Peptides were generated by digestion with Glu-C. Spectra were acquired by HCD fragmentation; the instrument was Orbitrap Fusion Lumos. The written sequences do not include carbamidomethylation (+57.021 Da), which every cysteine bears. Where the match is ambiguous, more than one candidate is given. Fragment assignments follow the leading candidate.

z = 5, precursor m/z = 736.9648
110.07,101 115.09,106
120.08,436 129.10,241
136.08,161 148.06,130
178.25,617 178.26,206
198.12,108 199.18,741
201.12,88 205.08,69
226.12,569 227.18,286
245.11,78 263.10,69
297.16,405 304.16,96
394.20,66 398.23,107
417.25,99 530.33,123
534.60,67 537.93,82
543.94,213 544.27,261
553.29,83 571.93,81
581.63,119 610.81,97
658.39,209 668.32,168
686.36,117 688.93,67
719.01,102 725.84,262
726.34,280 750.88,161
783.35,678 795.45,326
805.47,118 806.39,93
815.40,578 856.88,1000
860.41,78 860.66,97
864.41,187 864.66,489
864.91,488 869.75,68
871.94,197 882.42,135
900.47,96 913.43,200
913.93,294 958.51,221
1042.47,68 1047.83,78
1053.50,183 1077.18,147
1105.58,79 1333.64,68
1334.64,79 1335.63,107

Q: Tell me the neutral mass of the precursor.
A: A neutral mass of 3679.788 Da follows from (m/z − 1.00728) × 5.

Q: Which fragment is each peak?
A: 148.06 is y1 +E, 304.16 is y2 +R, 417.25 is y3 +L, 530.33 is y4 +L, 658.39 is y5 +Q, 795.45 is y6 +H, 398.23 is y6++, 958.51 is y7 +Y, 1105.58 is y8 +F, 553.29 is y8++, 610.81 is y9++ +D, 1335.63 is y10 +D, 668.32 is y10++, 725.84 is y11++ +D, 783.35 is y12++ +D, 856.88 is y13++ +F, 913.43 is y14++ +I, 1042.47 is y16++ +EE, 1053.50 is y26+++, 1077.18 is y27+++ +A, 227.18 is b2 +IL, 199.18 is a2, 198.12 is internal-PQ-CO, 226.12 is internal-PQ, 263.10 is internal-FD, 297.16 is internal-PQA, 110.07 is imm(H), 120.08 is imm(F), 136.08 is imm(Y), 726.34 is y11++ M+1, 913.93 is y14++ M+1

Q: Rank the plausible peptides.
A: ILPQAPANAHLKDLDEEIFDDDDFYHQLLRE
Est. probability: 0.99